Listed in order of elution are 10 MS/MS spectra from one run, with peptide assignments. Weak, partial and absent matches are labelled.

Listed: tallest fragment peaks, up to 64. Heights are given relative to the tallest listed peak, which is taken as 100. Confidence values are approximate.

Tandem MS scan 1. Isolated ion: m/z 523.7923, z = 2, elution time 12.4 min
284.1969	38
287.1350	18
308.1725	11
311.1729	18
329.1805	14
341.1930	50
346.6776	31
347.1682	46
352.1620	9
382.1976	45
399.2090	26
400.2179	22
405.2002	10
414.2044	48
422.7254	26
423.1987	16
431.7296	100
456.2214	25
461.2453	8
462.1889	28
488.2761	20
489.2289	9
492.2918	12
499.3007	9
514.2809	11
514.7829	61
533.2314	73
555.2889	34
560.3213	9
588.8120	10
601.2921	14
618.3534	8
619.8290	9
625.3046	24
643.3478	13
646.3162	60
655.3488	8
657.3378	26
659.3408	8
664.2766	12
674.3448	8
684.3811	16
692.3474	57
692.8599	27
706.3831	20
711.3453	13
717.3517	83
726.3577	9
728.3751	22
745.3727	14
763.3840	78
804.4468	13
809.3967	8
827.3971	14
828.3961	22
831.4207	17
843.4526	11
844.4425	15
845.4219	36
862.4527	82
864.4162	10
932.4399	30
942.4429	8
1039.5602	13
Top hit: AIVAHVDHGK (confidence 99%)
Mass error: +3.0 ppm; Bond coverage: 8 of 9; Observed mass: 1045.570 Da; Stretches of unproven order: G9-K10
Annotation: y3 = 341.1930, y4 = 456.2214, y5 = 555.2889, y6 = 692.3474, y6++ = 346.6776, y7 = 763.3840, y7++ = 382.1976, y8 = 862.4527, y8++ = 431.7296, y9++ = 488.2761, b3 = 284.1969, b5 = 492.2918, b7 = 706.3831, b8 = 843.4526, y7-H2O = 745.3727, y8-H2O = 844.4425, y8-NH3 = 845.4219, y8-H2O++ = 422.7254, p-H2O++ = 514.7829, internal-VAH = 308.1725, internal-HVD = 352.1620, internal-AHVD = 423.1987

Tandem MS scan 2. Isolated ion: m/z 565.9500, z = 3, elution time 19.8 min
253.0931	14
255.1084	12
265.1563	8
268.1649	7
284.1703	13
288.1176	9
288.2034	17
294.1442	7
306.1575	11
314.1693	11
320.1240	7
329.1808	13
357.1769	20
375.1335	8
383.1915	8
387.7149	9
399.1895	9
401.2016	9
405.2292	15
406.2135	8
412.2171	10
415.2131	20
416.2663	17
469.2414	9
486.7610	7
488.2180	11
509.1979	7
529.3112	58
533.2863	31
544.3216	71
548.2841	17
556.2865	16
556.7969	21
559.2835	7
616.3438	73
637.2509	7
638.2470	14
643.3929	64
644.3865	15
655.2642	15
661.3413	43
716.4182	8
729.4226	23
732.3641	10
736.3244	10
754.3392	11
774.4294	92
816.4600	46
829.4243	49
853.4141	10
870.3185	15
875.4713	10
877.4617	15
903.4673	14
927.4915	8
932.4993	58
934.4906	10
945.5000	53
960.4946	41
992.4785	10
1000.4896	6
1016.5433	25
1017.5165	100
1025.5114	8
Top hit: QGPDQEVLPAYVDHK (confidence 90%)
Mass error: +1.0 ppm; Bond coverage: 6 of 14; Observed mass: 1694.828 Da; Stretches of unproven order: Q1-E6, Y11-D13, H14-K15
Annotation: y2 = 284.1703, y5 = 661.3413, y6 = 732.3641, y7 = 829.4243, y7++ = 415.2131, b6 = 655.2642, b7 = 754.3392, y7-H2O++ = 406.2135, b5-NH3 = 509.1979, b6-H2O = 637.2509, b6-NH3 = 638.2470, b7-H2O = 736.3244, b10-H2O = 1017.5165, internal-QEV = 357.1769

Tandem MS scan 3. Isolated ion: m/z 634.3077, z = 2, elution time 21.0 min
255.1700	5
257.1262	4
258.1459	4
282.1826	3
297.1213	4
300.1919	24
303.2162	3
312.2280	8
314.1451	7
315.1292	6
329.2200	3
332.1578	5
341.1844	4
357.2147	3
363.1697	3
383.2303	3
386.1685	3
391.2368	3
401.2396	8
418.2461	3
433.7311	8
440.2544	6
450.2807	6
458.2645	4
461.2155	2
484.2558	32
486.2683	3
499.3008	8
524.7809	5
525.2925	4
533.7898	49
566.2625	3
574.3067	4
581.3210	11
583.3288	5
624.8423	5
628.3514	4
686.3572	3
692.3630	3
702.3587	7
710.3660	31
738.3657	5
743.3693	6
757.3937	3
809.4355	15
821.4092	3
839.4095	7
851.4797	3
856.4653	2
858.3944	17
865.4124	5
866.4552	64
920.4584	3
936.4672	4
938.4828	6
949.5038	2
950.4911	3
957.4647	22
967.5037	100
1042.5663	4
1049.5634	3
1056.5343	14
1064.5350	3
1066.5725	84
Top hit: LAGGFQQYAQGQ (confidence 60%); or something unlisted (confidence 40%)
Observed mass: 1266.601 Da
Annotation: y3 = 332.1578, y5 = 566.2625, b6 = 574.3067, b7 = 702.3587, b8 = 865.4124, b9 = 936.4672, b10 = 1064.5350, y3-NH3 = 315.1292, y4-NH3 = 386.1685

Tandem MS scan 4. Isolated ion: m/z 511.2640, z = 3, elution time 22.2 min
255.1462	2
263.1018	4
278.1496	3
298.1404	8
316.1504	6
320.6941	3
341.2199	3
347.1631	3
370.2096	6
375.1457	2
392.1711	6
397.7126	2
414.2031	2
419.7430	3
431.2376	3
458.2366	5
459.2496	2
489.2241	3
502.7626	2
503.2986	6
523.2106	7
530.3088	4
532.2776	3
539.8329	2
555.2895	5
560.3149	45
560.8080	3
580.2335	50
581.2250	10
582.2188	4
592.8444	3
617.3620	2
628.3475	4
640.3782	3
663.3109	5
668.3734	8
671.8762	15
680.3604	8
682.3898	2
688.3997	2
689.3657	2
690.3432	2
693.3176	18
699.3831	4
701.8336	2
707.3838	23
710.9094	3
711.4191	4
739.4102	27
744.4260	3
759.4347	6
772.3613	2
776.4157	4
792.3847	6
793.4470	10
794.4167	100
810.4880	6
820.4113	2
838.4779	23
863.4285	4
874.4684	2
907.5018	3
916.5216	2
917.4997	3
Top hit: ARTEPIAVIGMGC[Carbamidomethyl]R selected as M+1 (confidence 90%)
Bond coverage: 8 of 13; Observed mass: 1530.770 Da (M+1 peak); Stretches of unproven order: A1-E4, G12-R14
Annotation: y3 = 392.1711, y4 = 523.2106, y5 = 580.2335, y6 = 693.3176, y6++ = 347.1631, y7 = 792.3847, y8 = 863.4285, b4 = 458.2366, b5 = 555.2895, b5++ = 278.1496, b6 = 668.3734, b7 = 739.4102, b7++ = 370.2096, b8 = 838.4779, b8++ = 419.7430, y3-NH3 = 375.1457, a6 = 640.3782, a7 = 711.4191, a8 = 810.4880, internal-AVIG = 341.2199

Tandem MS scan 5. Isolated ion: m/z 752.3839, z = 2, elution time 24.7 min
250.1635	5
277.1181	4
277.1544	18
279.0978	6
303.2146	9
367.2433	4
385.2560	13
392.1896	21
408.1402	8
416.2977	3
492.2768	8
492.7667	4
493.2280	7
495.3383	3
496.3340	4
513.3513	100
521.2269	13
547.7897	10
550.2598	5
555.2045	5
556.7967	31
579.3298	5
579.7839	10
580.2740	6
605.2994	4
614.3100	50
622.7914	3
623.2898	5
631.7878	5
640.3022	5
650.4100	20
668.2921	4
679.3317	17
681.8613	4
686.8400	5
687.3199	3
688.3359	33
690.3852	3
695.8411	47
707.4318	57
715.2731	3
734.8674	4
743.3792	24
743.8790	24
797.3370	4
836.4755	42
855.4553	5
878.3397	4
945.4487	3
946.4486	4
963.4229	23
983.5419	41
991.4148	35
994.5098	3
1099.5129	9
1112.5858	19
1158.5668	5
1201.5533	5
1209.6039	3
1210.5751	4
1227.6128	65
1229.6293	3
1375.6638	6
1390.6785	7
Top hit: LYDEFEGHPLRK (confidence 99%)
Mass error: +1.0 ppm; Bond coverage: 11 of 11; Observed mass: 1502.753 Da; Stretches of unproven order: none
Annotation: y2 = 303.2146, y3 = 416.2977, y4 = 513.3513, y5 = 650.4100, y6 = 707.4318, y7 = 836.4755, y8 = 983.5419, y8++ = 492.2768, y9 = 1112.5858, y9++ = 556.7967, y10 = 1227.6128, y10++ = 614.3100, y11 = 1390.6785, y11++ = 695.8411, b2 = 277.1544, b4 = 521.2269, b5 = 668.2921, b6 = 797.3370, b8 = 991.4148, b10 = 1201.5533, b11++ = 679.3317, y4-H2O = 495.3383, y9-H2O++ = 547.7897, y10-H2O = 1209.6039, y10-H2O++ = 605.2994, y11-H2O++ = 686.8400, a4 = 493.2280, a5 = 640.3022, a8 = 963.4229, p-H2O++ = 743.3792, internal-EF = 277.1181, internal-YD = 279.0978, internal-PLR = 367.2433, internal-YDE = 408.1402, p-H2O++ M+1 = 743.8790

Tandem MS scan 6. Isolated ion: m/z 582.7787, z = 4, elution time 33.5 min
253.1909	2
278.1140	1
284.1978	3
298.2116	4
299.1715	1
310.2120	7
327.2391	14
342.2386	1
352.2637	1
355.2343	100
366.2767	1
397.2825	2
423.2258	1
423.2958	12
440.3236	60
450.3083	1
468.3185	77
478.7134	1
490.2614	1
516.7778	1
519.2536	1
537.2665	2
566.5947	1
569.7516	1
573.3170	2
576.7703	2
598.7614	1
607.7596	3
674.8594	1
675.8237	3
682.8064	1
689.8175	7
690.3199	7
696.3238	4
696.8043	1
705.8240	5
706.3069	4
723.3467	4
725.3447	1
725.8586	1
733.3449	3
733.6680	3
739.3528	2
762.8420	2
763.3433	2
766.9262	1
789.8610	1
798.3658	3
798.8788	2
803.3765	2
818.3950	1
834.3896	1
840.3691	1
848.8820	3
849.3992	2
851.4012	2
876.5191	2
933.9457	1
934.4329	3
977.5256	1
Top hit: LQGYGITANPVPEVQWNFEK, carrying a calcium ion in place of two protons (+37.947 Da) at an undetermined site (confidence 40%); or something unlisted (confidence 60%)
Observed mass: 2327.086 Da
Annotation: y3 = 423.2258, y4 = 537.2665, y5 = 723.3467, y6 = 851.4012, y9++ = 607.7596, y11++ = 705.8240, y12++ = 762.8420, y13++ = 798.3658, y14++ = 848.8820, y16++ = 933.9457, b3 = 299.1715, b5 = 519.2536, y5-NH3 = 706.3069, y6-NH3 = 834.3896, y9-H2O++ = 598.7614, y11-H2O++ = 696.8043, y13-NH3++ = 789.8610, y14-NH3++ = 840.3691, y12++ M+1 = 763.3433

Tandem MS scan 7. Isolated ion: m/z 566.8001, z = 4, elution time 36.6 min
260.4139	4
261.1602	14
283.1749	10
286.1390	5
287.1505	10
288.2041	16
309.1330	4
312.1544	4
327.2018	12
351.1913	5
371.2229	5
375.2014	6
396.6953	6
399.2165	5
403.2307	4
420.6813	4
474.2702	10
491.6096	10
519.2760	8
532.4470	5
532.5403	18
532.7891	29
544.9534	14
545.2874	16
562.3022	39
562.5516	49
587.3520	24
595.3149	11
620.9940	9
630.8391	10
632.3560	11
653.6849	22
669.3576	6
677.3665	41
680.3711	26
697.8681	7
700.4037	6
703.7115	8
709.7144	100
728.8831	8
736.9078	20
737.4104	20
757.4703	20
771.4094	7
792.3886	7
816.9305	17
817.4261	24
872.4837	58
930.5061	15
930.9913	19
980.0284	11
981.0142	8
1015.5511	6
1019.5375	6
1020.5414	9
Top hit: HPAVGGLC[Carbamidomethyl]LVAPALVAPEVLSR plus a calcium ion in place of two protons (+37.947 Da), site not determined (confidence 40%); or something unlisted (confidence 60%)
Observed mass: 2263.171 Da
Annotation: y11++ = 595.3149, y12++ = 630.8391, y13++ = 680.3711, y14++ = 736.9078, y15++ = 816.9305, y18++ = 930.5061, y19++ = 980.0284, y20++ = 1015.5511, y21++++ = 532.5403, b6 = 519.2760, b7 = 632.3560, b8 = 792.3886, b8++ = 396.6953, p-H2O++++ = 562.3022, p-NH3++++ = 562.5516, internal-VGGL = 327.2018, y21++++ M+1 = 532.7891, y14++ M+1 = 737.4104, y15++ M+1 = 817.4261

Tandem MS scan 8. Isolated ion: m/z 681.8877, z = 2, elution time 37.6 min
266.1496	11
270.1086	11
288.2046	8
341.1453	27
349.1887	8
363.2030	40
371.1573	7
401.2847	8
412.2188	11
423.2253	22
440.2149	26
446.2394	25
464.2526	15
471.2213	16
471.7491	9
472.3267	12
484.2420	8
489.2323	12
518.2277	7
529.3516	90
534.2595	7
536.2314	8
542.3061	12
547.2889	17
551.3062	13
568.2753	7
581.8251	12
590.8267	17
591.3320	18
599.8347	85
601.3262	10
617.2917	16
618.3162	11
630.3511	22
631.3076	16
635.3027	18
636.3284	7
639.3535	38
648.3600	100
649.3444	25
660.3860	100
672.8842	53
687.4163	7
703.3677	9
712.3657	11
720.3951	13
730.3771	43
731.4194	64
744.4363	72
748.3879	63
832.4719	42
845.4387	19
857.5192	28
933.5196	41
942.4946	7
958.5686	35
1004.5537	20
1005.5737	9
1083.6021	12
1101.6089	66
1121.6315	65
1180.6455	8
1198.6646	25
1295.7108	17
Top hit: QIYTLGNALLTR (confidence 85%); or something unlisted (confidence 15%)
Mass error: -4.3 ppm; Bond coverage: 5 of 11; Observed mass: 1361.761 Da; Stretches of unproven order: Q1-I2, N7-R12
Annotation: y6 = 687.4163, y7 = 744.4363, y8 = 857.5192, y9 = 958.5686, y10 = 1121.6315, b4-NH3 = 489.2323, p-H2O++ = 672.8842

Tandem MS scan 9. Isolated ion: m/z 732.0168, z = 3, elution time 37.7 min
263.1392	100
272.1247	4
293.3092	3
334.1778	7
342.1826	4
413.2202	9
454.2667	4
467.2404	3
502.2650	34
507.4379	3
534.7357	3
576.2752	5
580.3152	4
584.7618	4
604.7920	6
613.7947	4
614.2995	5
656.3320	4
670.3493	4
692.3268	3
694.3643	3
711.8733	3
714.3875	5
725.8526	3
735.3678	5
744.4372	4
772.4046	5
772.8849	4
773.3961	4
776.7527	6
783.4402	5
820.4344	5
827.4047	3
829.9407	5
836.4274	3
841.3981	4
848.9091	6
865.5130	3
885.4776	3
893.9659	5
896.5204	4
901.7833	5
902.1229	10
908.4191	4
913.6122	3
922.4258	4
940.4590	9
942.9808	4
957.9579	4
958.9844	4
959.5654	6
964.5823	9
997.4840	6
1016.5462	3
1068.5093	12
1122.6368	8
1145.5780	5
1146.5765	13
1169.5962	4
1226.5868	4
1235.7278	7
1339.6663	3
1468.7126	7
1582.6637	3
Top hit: LTDHLTC[Carbamidomethyl]VGATGLEMGGFAPF (confidence 99%)
Mass error: +2.3 ppm; Bond coverage: 10 of 20; Observed mass: 2193.029 Da; Stretches of unproven order: L1-L5, T6-C7, T11-G12, M15-F18, P20-F21
Annotation: y2 = 263.1392, y3 = 334.1778, b5 = 580.3152, b7 = 841.3981, b8 = 940.4590, b9 = 997.4840, b10 = 1068.5093, b12 = 1226.5868, b12++ = 613.7947, b13 = 1339.6663, b13++ = 670.3493, b14 = 1468.7126, b11-H2O++ = 576.2752, b12-H2O++ = 604.7920, b14-H2O++ = 725.8526, b12++ M+1 = 614.2995

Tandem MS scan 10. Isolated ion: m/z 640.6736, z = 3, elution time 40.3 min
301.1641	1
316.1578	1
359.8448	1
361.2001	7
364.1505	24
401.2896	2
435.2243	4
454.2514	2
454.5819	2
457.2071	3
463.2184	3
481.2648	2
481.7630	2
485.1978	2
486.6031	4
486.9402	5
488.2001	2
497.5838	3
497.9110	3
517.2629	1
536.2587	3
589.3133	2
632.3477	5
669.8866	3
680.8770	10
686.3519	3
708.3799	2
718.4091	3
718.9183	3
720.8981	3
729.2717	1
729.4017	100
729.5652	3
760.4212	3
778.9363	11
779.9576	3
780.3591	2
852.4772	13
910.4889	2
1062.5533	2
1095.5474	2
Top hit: TDFVPPPTLAVTEELLR with a sodium ion in place of a proton (+21.982 Da) (unlocalised) (confidence 40%); or something unlisted (confidence 60%)
Observed mass: 1918.999 Da
Annotation: y3 = 401.2896, y11++ = 632.3477, y12++ = 680.8770, y13++ = 729.4017, y14++ = 778.9363, y15++ = 852.4772, b3 = 364.1505, b4 = 463.2184, a4 = 435.2243

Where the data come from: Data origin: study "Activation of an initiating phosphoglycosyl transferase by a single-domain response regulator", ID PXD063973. The sample is from Myxococcus xanthus DK 1622. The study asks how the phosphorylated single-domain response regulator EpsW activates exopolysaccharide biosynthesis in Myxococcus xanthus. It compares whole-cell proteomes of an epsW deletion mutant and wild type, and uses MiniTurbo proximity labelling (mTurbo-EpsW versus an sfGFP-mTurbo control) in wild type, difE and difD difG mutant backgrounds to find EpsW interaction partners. Recorded for this sample: strain: DK1622 background; material: cells. The enzyme used for digestion was trypsin. Which instrument and fragmentation? Orbitrap Exploris 480 and HCD.